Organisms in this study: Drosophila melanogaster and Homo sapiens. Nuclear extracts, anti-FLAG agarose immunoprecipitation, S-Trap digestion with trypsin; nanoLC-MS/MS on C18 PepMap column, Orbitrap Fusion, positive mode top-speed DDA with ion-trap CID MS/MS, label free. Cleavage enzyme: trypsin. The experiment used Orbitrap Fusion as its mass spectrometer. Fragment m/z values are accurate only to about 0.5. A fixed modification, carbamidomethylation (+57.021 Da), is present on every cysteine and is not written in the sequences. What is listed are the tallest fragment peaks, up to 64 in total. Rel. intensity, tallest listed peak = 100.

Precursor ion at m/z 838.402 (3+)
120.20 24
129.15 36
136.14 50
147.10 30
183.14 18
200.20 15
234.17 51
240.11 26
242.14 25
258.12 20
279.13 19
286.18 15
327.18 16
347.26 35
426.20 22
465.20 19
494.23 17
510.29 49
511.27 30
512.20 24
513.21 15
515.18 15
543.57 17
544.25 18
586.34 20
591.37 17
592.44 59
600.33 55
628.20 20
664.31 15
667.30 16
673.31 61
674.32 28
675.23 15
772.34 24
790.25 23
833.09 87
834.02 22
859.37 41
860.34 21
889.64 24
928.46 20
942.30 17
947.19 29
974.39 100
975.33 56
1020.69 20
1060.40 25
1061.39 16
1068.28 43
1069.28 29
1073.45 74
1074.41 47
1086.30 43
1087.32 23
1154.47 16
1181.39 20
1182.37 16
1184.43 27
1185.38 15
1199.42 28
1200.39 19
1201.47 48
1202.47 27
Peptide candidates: {"EQCDKFYDLIQVDSVYYISK": "near certain, 99%"}
Mods: only the fixed ones; Formula: C114H169N25O37S; Calculated mass: 2512.1832 Da; Bond coverage: 13 of 19; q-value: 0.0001; Precursor neutral mass: 2512.184 Da
Assigned peaks: 136.14: imm(Y), 147.10: y1, 234.17: y2, 240.11: b2-H2O, 258.12: b2, 347.26: y3, 510.29: y4, 515.18: b4-H2O, 543.57: b8++, 600.33: b9++, 673.31: y5, 674.32: y5 isotope, 772.34: y6, 790.25: b6-H2O, 859.37: y7, 860.34: y7 isotope, 974.39: y8, 975.33: y8 isotope, 1073.45: y9, 1074.41: y9 isotope, 1086.30: b8, 1087.32: b8 isotope, 1181.39: b9-H2O, 1184.43: b19++ or y10-NH3, 1199.42: b9, 1200.39: b9 isotope, 1201.47: y10, 1202.47: y10 isotope